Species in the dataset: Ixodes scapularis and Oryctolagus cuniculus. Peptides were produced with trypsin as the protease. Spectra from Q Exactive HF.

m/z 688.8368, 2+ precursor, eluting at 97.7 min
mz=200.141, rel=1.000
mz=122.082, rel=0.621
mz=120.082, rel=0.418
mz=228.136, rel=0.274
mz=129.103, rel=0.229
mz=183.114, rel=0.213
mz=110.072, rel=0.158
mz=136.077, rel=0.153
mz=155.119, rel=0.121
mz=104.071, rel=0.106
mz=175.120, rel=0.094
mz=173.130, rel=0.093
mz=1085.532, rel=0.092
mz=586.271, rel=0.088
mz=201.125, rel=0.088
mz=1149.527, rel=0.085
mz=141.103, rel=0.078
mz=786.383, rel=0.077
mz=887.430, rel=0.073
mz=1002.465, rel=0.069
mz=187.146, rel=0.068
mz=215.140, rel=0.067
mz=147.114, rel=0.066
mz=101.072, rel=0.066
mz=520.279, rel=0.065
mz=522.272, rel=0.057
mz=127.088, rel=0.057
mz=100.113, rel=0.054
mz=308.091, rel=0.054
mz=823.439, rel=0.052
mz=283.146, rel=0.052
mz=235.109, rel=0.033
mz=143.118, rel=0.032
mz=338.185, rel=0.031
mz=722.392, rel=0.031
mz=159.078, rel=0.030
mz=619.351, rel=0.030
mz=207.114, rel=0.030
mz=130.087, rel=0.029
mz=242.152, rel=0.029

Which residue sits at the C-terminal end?
Arginine, written R.

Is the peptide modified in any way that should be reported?
Yep: oxidation on M9.

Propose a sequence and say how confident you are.
  NIFDTSLTM(ox)YR	99%

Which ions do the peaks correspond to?
y(1) +R: 175.120
y(2) +Y: 338.185
y(4) +TM(ox): 586.271
y(6) +SL: 786.383
y(7) +T: 887.430
y(8) +D: 1002.465
y(9) +F: 1149.527
b(2) +NI: 228.136
y(4)-CH4SO: 522.272
y(6)-CH4SO: 722.392
y(7)-CH4SO: 823.439
y(9)-CH4SO: 1085.532
a(2): 200.141
SL-CO internal: 173.130
SL-H2O internal: 183.114
LT-CO internal: 187.146
SL internal: 201.125
LT internal: 215.140
imm. F: 120.082
imm. Y: 136.077

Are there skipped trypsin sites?
Count: 0.

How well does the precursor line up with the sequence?
The m/z should be 688.8294 in theory, so the error is +10.8 ppm.

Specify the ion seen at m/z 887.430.
The signal at m/z 887.430 is annotated y(7): the last 7 residues (TSLTMYR), charge 1+.

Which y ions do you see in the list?
y1, y2, y4, y6, y7, y8 and y9.